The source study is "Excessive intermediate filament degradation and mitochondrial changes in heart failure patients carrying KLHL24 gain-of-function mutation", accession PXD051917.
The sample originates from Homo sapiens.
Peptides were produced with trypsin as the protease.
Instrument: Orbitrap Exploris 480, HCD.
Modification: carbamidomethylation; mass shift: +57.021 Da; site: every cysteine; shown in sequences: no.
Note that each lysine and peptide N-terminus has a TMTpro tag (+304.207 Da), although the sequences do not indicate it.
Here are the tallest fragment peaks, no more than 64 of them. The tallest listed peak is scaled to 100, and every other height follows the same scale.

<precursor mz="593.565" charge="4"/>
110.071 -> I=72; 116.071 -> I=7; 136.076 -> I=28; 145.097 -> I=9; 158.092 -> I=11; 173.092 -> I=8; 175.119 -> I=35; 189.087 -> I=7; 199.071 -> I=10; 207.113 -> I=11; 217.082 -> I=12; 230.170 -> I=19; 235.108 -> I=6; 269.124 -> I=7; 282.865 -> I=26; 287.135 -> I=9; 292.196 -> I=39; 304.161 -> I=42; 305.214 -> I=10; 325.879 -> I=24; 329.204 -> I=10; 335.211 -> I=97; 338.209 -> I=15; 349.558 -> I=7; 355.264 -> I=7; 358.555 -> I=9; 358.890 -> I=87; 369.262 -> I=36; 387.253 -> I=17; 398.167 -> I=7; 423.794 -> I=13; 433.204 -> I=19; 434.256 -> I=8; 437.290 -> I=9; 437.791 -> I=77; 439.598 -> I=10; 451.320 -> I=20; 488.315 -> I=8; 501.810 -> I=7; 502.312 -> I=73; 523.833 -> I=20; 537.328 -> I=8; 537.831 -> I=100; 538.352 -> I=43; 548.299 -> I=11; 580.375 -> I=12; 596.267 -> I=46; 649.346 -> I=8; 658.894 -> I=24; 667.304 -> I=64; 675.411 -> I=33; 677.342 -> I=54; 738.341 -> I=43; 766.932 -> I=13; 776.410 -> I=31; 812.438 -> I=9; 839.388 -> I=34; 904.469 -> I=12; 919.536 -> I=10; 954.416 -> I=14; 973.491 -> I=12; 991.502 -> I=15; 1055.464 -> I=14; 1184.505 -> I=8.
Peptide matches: {"KHEAIETDTAAYEER": "99%"}
Formula: C90[13C]14H165N23[15N]4O35
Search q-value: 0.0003
Protein match: Spectrin beta chain, erythrocytic (SPTB, P11277)
Location: 463-477
Order taken from the database: none
Assigned peaks:
b4(2+): 537.831
b3(3+): 335.211
b4(3+): 358.890
b2(2+): 437.791
b3(2+): 502.312
immonium H: 110.071
y5: 667.304
y4: 596.267
y6: 738.341
y2: 304.161
b2(3+): 292.196
b1(2+): 369.262
y1: 175.119
y7: 839.388
immonium Y: 136.076
b6(2+): 658.894
y3: 433.204
y9: 1055.464
y8: 954.416
b8(2+): 766.932
internal-TD: 217.082
internal-AY-CO: 207.113
y1-NH3: 158.092
tag ion: 305.214
internal-TD-H2O: 199.071
b6(3+): 439.598
internal-TA-CO: 145.097
y2-NH3: 287.135
internal-TA: 173.092
y10: 1184.505
internal-TD-CO: 189.087
internal-AY: 235.108
Apparently also in the isolation window: ENEVQSLHSK (3+, m/z 593.67): y1 451.320, y2 538.352, b2 548.299, y3 675.411, b3 677.342, b4 776.410, b5 904.469, b6 991.502